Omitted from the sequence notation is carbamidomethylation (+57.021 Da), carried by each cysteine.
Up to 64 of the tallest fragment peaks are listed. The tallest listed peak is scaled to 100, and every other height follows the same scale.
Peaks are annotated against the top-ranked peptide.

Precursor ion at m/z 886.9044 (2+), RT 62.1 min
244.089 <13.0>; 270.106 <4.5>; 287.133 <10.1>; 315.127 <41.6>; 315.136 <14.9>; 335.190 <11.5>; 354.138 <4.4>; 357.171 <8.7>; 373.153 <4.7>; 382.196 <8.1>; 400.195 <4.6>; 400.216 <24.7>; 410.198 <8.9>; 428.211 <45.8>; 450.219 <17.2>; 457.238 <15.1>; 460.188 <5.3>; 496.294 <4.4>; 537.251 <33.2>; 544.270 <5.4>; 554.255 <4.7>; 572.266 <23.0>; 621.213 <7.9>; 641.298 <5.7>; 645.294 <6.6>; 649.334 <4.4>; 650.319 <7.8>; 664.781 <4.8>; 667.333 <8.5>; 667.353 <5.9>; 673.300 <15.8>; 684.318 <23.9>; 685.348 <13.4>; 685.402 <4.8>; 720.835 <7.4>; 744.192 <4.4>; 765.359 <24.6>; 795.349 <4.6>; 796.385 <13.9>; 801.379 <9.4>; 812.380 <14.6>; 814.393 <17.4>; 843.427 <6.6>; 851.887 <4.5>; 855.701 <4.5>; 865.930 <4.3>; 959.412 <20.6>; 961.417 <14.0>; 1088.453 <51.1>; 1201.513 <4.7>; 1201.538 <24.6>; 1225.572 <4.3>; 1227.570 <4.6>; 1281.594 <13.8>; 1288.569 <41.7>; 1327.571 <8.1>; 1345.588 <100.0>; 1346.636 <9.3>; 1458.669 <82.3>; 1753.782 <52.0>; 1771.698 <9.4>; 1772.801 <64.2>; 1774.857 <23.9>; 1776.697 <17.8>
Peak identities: 244.089 is b3, 287.133 is a4, 315.127 is b4, 335.190 is y3, 400.216 is a5, 410.198 is b5-H2O, 428.211 is b5, 450.219 is y4, 537.251 is y5, 544.270 is a7, 554.255 is b7-H2O, 572.266 is b7, 641.298 is y12-CH4SO++, 664.781 is y12-NH3++, 667.333 is b8-H2O, 673.300 is y12++, 684.318 is y6, 685.348 is b8, 720.835 is y13-H2O++, 765.359 is y14++, 795.349 is y7-NH3, 796.385 is b9-H2O, 812.380 is y7, 814.393 is b9, 959.412 is y8, 961.417 is b10, 1088.453 is y9, 1201.538 is y10, 1281.594 is y12-CH4SO, 1288.569 is y11, 1327.571 is y12-H2O, 1345.588 is y12, 1458.669 is y13, 1772.801 is precursor
Candidate: GDAAIGSLEM[+15.9949]QFSDSTK
Chance of being right: 0.99
Not ruled out: none close
Elemental formula: C73H117N19O30S
Calculated mass: 1771.7934 Da
Error: +0.5 ppm
Share of listed intensity explained: 75%
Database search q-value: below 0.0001
From protein: Protein AMBP (ambp, A0A6P6KS87)
Protein positions: 59-75
Residues the ladder does not order: G1-A3, S15-K17

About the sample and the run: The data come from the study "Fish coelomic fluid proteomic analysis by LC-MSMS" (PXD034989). The proteins underwent trypsin digestion. MS/MS acquired on timsTOF Pro.